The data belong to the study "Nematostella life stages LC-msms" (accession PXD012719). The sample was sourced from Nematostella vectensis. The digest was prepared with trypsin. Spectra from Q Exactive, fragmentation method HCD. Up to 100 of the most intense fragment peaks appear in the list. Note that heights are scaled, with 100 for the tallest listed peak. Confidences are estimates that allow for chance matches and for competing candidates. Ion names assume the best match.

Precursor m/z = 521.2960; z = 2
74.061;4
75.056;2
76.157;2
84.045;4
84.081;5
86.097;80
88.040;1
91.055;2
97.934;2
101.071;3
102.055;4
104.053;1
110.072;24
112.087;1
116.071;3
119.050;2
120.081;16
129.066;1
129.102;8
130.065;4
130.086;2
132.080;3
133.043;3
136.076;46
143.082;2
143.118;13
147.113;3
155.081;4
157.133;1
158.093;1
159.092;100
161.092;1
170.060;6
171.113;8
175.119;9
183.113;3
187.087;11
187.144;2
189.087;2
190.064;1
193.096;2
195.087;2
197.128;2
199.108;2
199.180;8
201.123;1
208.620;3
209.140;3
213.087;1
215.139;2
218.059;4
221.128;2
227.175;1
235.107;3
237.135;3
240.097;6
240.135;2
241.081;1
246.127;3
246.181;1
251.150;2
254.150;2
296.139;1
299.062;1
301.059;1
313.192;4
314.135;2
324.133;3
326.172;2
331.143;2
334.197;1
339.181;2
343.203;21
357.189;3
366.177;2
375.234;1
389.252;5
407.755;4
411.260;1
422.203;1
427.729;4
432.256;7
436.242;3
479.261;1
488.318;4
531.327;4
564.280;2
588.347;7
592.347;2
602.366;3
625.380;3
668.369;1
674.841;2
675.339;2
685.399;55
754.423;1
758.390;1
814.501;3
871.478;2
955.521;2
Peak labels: 74.061 is imm(T), 86.097 is imm(L/I), 112.087 is imm(R-NH3), 143.118 is a2, 155.081 is PG internal, 158.093 is y1-NH3, 159.092 is imm(W), 171.113 is b2, 175.119 is y1, 183.113 is TV-H2O internal, 201.123 is TV internal, 254.150 is PGV internal, 334.197 is y7-H2O^2, 339.181 is b3-H2O, 343.203 is y7^2, 357.189 is b3, 375.234 is y3, 427.729 is y8-NH3^2, 432.256 is y4, 436.242 is y8^2, 531.327 is y5, 588.347 is y6, 668.369 is y7-NH3, 685.399 is y7, 871.478 is y8
Proposed peptide: GLWPGVGTVR, firm
Formula: C48H76N14O12
Theoretical neutral mass: 1040.5767 Da
Precursor mass error: +0.7 ppm
Share of listed intensity explained: 55%